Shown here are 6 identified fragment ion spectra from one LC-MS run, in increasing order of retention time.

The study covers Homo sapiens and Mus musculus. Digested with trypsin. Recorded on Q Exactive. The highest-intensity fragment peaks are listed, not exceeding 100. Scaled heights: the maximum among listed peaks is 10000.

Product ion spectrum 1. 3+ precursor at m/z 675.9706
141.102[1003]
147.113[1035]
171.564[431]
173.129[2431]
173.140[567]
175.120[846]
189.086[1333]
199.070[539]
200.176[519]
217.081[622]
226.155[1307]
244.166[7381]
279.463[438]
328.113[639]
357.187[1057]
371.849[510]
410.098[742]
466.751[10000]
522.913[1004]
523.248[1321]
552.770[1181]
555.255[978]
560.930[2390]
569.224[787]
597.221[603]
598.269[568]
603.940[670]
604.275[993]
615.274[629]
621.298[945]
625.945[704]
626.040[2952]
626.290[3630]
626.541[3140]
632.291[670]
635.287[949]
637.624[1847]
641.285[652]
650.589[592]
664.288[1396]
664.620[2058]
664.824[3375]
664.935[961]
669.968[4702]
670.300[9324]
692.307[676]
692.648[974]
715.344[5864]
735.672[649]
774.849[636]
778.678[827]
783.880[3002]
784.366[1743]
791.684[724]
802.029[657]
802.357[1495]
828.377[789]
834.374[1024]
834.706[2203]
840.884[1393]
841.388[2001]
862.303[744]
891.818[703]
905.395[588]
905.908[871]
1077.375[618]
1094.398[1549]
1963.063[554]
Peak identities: 175.120 [y(1) +R], 466.751 [y(8)^2+], 552.770 [y(10)^2+ +GD], 621.298 [y(11)^2+ +H], 664.824 [y(12)^2+ +S], 715.344 [y(13)^2+ +T], 783.880 [y(14)^2+ +H], 840.884 [y(15)^2+ +N], 560.930 [y(15)^3+], 905.395 [y(16)^2+ +E], 603.940 [y(16)^3+], 637.624 [y(17)^3+ +T], 217.081 [b(2) +DT], 597.221 [b(5) +ENH], 1094.398 [b(10)], 774.849 [y(14)-18^2+], 199.070 [b(2)-18], 328.113 [b(3)-18], 1077.375 [b(10)-17], 189.086 [a(2)], 669.968 [prec-18^3+], 670.300 [prec-17^3+], 604.275 [y(16)^3+ M+1], 841.388 [y(15)^2+ M+1]
Best hit: DTENHTSHGDGRQEVTSR
Certainty: 0.99

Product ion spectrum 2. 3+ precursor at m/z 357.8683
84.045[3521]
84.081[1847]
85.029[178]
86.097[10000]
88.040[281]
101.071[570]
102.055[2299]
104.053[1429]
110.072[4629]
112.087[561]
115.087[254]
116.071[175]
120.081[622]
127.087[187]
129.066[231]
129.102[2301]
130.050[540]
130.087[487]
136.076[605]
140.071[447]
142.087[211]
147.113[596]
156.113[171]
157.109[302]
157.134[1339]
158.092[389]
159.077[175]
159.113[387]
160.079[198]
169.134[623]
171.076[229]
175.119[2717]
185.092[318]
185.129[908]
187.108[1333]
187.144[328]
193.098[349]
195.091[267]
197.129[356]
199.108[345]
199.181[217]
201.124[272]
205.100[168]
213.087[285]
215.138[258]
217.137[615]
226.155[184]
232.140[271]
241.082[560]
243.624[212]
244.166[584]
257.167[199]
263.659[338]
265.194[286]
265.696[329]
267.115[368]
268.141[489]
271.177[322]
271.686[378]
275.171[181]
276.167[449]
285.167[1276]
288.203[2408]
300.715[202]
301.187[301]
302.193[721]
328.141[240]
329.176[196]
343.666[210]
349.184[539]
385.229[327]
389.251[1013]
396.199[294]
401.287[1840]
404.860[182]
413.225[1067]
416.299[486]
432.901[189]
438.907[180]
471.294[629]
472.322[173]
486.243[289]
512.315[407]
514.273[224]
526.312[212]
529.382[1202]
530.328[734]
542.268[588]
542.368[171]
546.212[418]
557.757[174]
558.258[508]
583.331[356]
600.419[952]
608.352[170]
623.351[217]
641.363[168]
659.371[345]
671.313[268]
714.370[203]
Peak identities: 175.119 [y(1) +R], 288.203 [y(2) +L], 401.287 [y(3) +I], 530.328 [y(4) +E], 659.371 [y(5) +E], 285.167 [b(2) +RQ], 413.225 [b(3) +Q], 542.268 [b(4) +E], 671.313 [b(5) +E], 157.109 [y(1)-18], 158.092 [y(1)-17], 271.177 [y(2)-17], 512.315 [y(4)-18], 641.363 [y(5)-18], 268.141 [b(2)-17], 396.199 [b(3)-17], 385.229 [a(3)], 514.273 [a(4)], 84.045 [imm E-18], 86.097 [imm L/I], 101.071 [imm Q], 102.055 [imm E], 112.087 [imm R-17]
Best hit: RQQEEILR
Certainty: 0.99
Probably co-isolated: HGYMGHLTR, 3+, precursor 357.84. Ions: 276.167 [y(2)], 389.251 [y(3)], 526.312 [y(4)], 546.212 [b(5)], 583.331 [y(5)], 714.370 [y(6)]

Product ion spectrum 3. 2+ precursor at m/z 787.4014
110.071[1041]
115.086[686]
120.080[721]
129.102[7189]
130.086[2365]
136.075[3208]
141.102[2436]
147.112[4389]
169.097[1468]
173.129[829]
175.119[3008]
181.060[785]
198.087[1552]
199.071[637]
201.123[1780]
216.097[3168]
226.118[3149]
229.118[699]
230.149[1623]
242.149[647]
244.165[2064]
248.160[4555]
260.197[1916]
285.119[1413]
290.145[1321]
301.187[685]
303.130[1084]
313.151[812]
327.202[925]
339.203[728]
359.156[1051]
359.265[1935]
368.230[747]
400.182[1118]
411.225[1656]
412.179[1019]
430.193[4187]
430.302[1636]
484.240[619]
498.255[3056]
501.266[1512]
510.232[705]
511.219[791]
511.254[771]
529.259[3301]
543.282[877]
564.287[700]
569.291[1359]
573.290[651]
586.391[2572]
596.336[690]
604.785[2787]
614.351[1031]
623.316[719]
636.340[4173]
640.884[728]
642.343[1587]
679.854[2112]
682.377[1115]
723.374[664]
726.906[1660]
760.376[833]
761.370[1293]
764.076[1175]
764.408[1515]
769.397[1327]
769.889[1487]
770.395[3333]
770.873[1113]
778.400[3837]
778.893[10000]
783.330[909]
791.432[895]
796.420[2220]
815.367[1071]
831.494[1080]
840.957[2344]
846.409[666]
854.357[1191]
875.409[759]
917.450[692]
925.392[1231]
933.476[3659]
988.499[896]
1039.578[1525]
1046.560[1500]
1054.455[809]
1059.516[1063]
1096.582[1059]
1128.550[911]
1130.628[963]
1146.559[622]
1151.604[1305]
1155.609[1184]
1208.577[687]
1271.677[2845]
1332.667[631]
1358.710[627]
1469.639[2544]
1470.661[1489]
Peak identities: 147.112 [y(1) +K], 248.160 [y(2) +T], 411.225 [y(3) +Y], 498.255 [y(4) +S], 569.291 [y(5) +A], 682.377 [y(6) +L], 796.420 [y(7) +N], 933.476 [y(8) +H], 1046.560 [y(9) +L], 1271.677 [y(11) +PQ], 636.340 [y(11)^2+], 1358.710 [y(12) +S], 679.854 [y(12)^2+], 723.374 [y(13)^2+ +S], 216.097 [b(2) +QS], 303.130 [b(3) +S], 400.182 [b(4) +P], 129.102 [y(1)-18], 130.086 [y(1)-17], 230.149 [y(2)-18], 198.087 [b(2)-18], 199.071 [b(2)-17], 285.119 [b(3)-18], 510.232 [b(5)-18], 511.219 [b(5)-17], 623.316 [b(6)-18], 760.376 [b(7)-18], 1059.516 [b(10)-17], 1146.559 [b(11)-17], 573.290 [b(11)-18^2+], 778.400 [prec-18^2+], 778.893 [prec-17^2+], 226.118 [int PQ], 242.149 [int QL], 313.151 [int SPQ], 339.203 [int PQL], 110.071 [imm H], 136.075 [imm Y]
Best hit: QSSPQLHNLASYTK
Certainty: 0.99

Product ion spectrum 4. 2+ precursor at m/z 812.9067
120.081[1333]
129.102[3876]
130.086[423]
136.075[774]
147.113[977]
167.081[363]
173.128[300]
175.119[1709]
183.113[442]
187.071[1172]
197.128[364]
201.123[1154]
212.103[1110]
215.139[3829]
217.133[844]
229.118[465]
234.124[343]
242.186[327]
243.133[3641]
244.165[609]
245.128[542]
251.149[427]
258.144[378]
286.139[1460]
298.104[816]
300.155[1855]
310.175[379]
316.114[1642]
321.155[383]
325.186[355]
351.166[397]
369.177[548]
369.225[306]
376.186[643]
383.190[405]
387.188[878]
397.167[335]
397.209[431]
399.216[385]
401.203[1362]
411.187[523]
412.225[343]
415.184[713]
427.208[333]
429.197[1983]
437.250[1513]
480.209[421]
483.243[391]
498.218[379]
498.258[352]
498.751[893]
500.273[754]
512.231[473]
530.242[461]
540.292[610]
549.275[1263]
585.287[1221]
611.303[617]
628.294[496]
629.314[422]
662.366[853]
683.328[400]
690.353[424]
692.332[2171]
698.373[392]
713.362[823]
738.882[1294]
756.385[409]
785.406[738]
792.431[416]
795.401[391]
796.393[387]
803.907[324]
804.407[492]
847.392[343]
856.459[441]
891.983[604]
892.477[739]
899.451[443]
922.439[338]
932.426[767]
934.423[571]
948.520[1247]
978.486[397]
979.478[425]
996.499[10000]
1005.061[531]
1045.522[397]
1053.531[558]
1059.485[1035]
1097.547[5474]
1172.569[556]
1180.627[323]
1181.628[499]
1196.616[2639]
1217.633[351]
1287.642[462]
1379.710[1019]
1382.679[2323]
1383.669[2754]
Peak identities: 147.113 [y(1) +K], 310.175 [y(2) +Y], 397.209 [y(3) +S], 498.258 [y(4) +T], 585.287 [y(5) +S], 698.373 [y(6) +L], 785.406 [y(7) +S], 899.451 [y(8) +N], 996.499 [y(9) +P], 498.751 [y(9)^2+], 1097.547 [y(10) +T], 549.275 [y(10)^2+], 1196.616 [y(11) +V], 1382.679 [y(13) +GE], 243.133 [b(2) +LE], 300.155 [b(3) +G], 429.197 [b(4) +E], 629.314 [b(6) +VT], 129.102 [y(1)-18], 130.086 [y(1)-17], 978.486 [y(9)-18], 979.478 [y(9)-17], 683.328 [y(13)-17^2+], 411.187 [b(4)-18], 611.303 [b(6)-18], 215.139 [a(2)], 401.203 [a(4)], 803.907 [prec-18^2+], 173.128 [int VT-28], 183.113 [int VT-18], 187.071 [int EG], 201.123 [int VT], 212.103 [int PN], 229.118 [int EV], 286.139 [int GEV], 298.104 [int EGE-18], 316.114 [int EGE], 387.188 [int GEVT], 415.184 [int EGEV], 136.075 [imm Y], 804.407 [prec-18^2+ M+1]
Best hit: LEGEVTPNSLSTSYK
Certainty: 0.99

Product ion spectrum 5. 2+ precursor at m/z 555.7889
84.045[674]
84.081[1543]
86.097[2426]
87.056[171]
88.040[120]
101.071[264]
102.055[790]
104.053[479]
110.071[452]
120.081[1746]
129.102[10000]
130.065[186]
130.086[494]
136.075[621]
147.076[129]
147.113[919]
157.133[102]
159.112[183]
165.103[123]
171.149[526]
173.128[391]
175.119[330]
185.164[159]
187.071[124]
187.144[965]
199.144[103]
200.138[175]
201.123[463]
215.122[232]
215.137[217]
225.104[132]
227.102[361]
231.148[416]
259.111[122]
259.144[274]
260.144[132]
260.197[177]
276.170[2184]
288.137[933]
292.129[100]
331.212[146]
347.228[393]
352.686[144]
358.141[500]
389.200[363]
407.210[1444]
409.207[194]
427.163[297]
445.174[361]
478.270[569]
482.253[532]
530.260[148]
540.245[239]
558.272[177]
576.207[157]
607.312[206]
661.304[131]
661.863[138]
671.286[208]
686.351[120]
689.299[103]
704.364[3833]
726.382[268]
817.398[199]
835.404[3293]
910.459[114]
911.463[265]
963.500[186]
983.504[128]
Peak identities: 147.113 [y(1) +K], 260.197 [y(2) +I], 347.228 [y(3) +S], 478.270 [y(4) +M], 607.312 [y(5) +E], 704.364 [y(6) +P], 352.686 [y(6)^2+], 835.404 [y(7) +M], 963.500 [y(8) +K], 482.253 [y(8)^2+], 276.170 [b(2) +FK], 407.210 [b(3) +M], 129.102 [y(1)-18], 130.086 [y(1)-17], 686.351 [y(6)-18], 817.398 [y(7)-18], 259.144 [b(2)-17], 389.200 [b(3)-18], 173.128 [int SI-28], 201.123 [int SI], 227.102 [int PE], 260.144 [int KM], 358.141 [int MPE], 445.174 [int PEMS], 84.045 [imm E-18], 84.081 [imm K-17], 86.097 [imm L/I], 102.055 [imm E], 104.053 [imm M], 120.081 [imm F]
Best hit: FKMPEMSIK
Certainty: 0.99

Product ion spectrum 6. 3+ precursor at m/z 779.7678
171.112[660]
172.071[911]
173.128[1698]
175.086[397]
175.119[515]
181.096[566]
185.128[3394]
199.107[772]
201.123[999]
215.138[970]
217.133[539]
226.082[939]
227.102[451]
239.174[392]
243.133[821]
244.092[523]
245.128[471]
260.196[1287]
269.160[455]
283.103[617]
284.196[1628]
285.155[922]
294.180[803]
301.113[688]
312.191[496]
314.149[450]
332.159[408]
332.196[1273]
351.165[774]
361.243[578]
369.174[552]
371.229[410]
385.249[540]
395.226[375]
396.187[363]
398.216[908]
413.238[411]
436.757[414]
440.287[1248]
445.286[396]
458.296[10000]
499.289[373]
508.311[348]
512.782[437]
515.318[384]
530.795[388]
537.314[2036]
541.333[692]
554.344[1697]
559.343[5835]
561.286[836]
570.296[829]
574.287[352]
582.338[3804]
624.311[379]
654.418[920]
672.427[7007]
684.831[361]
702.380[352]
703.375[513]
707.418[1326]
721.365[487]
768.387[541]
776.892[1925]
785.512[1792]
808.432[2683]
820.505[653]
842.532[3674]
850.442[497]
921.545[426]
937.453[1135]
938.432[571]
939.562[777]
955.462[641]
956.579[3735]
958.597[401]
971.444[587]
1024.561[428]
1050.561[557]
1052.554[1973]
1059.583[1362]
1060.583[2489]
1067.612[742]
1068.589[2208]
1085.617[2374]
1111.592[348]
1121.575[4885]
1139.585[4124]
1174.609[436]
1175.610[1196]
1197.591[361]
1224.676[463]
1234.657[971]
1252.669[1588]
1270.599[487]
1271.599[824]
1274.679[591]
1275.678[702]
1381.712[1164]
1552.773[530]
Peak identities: 260.196 [y(2) +LK], 361.243 [y(3) +T], 458.296 [y(4) +P], 559.343 [y(5) +T], 672.427 [y(6) +L], 785.512 [y(7) +L], 842.532 [y(8) +G], 956.579 [y(9) +N], 1085.617 [y(10) +E], 185.128 [b(2) +AI], 332.196 [b(3) +F], 582.338 [b(5) +LH], 808.432 [b(7) +PE], 1052.554 [b(9) +PF], 1139.585 [b(10) +S], 570.296 [b(10)^2+], 1252.669 [b(11) +I], 1381.712 [b(12) +E], 1552.773 [b(14) +NG], 776.892 [b(14)^2+], 440.287 [y(4)-18], 541.333 [y(5)-18], 654.418 [y(6)-18], 1067.612 [y(10)-18], 1068.589 [y(10)-17], 1121.575 [b(10)-18], 561.286 [b(10)-18^2+], 1234.657 [b(11)-18], 554.344 [a(5)], 1024.561 [a(9)], 1111.592 [a(10)], 1224.676 [a(11)], 171.112 [int GL], 172.071 [int NG], 173.128 [int SI-28], 181.096 [int TP-18], 199.107 [int TP], 201.123 [int SI], 215.138 [int LT], 217.133 [int PF-28], 226.082 [int EN-18], 227.102 [int PE], 243.133 [int IE], 244.092 [int EN], 245.128 [int PF], 283.103 [int ENG-18], 284.196 [int GLL], 285.155 [int NGL], 294.180 [int LTP-18], 301.113 [int ENG], 312.191 [int LTP], 314.149 [int PFS-18], 332.159 [int PFS], 398.216 [int FLH], 413.238 [int LTPT], 574.287 [int PFSIE]
Best hit: AIFLHPEPFSIENGLLTPTLK
Certainty: 0.99